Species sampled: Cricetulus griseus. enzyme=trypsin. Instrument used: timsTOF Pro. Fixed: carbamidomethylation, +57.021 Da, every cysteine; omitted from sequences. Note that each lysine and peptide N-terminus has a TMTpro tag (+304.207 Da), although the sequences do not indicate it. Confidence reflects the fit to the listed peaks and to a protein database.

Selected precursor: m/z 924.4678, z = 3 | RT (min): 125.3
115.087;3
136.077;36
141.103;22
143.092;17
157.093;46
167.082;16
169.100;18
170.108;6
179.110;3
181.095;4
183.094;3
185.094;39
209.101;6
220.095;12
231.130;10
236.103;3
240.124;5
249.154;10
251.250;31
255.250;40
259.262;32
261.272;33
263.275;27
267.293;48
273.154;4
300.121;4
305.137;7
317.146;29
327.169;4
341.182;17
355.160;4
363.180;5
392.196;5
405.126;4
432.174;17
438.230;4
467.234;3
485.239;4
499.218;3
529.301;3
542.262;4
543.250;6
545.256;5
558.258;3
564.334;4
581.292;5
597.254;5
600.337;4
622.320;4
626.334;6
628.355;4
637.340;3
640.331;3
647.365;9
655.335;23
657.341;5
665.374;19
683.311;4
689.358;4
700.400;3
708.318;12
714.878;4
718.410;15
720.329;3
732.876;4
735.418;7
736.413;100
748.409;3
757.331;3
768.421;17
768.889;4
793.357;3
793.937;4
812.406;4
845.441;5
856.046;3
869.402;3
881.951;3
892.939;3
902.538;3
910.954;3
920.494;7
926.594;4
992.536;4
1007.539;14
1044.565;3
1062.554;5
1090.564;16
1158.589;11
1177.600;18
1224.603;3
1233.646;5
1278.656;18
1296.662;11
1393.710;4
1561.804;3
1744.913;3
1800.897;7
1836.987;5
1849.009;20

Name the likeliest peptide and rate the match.
ATSTAPSSTSTPAASSAGLIYIDPSN - confident

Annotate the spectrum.
736.413 b5
136.077 immonium Y
317.146 y3
665.374 b4
1177.600 b10-18
1278.656 b11-18
432.174 y4
341.182 TPAA internal
1090.564 b9-18
718.410 b5-18
1007.539 b8
708.318 y6
220.095 y2
1296.662 b11
647.365 b4-18
920.494 b7
1062.554 y10
545.256 y5
485.239 PAASSA internal
1393.710 b12
300.121 y3-17
564.334 b3
327.169 PAAS internal

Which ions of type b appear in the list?
b3, b4, b5, b7, b8, b11 and b12.

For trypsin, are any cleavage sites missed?
Zero.

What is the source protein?
E3 ubiquitin-protein ligase UBR5 (A0A8C2LCT5), residues 1684 to 1709; it is shared, with other genes numbering 3.